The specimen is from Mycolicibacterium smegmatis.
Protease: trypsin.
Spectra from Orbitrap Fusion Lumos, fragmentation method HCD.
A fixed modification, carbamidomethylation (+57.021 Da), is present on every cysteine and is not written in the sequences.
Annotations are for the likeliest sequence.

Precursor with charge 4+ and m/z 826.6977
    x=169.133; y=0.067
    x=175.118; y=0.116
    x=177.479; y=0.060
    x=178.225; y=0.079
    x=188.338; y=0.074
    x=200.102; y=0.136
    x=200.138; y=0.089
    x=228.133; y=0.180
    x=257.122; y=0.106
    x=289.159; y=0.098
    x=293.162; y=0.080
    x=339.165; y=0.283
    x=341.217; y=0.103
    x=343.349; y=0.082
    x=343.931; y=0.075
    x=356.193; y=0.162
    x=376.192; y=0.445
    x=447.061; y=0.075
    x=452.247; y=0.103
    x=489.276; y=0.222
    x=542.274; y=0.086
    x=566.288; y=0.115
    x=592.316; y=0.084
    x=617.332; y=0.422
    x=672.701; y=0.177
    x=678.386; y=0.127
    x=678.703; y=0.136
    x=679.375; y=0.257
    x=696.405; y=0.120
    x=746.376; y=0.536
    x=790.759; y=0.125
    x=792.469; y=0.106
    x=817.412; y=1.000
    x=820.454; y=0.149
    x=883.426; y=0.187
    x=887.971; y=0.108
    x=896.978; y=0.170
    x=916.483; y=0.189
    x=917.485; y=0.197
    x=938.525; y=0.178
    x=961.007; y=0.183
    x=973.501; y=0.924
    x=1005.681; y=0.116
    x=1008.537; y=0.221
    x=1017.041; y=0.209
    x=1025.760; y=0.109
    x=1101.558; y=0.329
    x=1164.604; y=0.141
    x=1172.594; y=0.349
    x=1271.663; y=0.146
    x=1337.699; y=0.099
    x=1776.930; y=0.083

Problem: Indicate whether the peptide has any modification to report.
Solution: No, none to report.

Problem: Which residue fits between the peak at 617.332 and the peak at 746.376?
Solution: The gap is 129.044, which matches glutamate (E), residue mass 129.043.

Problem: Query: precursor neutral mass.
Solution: Multiplying (m/z − 1.00728) by 4 gives a neutral mass of 3302.762 Da.

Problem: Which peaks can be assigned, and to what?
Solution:
| m/z | ion |
|---|---|
| 175.118 | y1 |
| 289.159 | y2 |
| 376.192 | y3 |
| 489.276 | y4 |
| 617.332 | y5 |
| 746.376 | y6 |
| 817.412 | y7 |
| 916.483 | y8 |
| 973.501 | y9 |
| 1101.558 | y10 |
| 1172.594 | y11 |
| 1271.663 | y12 |
| 228.133 | b2 |
| 356.193 | b3 |
| 696.405 | b6 |
| 938.525 | b8 |
| 1017.041 | b18^2 |
| 542.274 | y10-H2O^2 |
| 339.165 | b3-NH3 |
| 452.247 | b4-NH3 |
| 566.288 | b5-NH3 |
| 678.386 | b6-H2O |
| 679.375 | b6-NH3 |
| 887.971 | b16-NH3^2 |
| 1008.537 | b18-NH3^2 |
| 200.138 | a2 |
| 200.102 | internal QA |
| 257.122 | internal AQG |
| 341.217 | internal VQL |
| 917.485 | y8 13C |

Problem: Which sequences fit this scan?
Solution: QVQLNILEVKNPESQAQLVAQGVAEQLSNR (99%)

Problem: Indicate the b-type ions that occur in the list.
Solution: b2, b3, b6, b8 and b18.

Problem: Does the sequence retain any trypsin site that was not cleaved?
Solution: Missed cleavage count: 1; located after K10.

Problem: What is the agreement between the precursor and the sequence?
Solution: The calculated m/z equals 826.6968; accordingly, the error equals +1.0 ppm.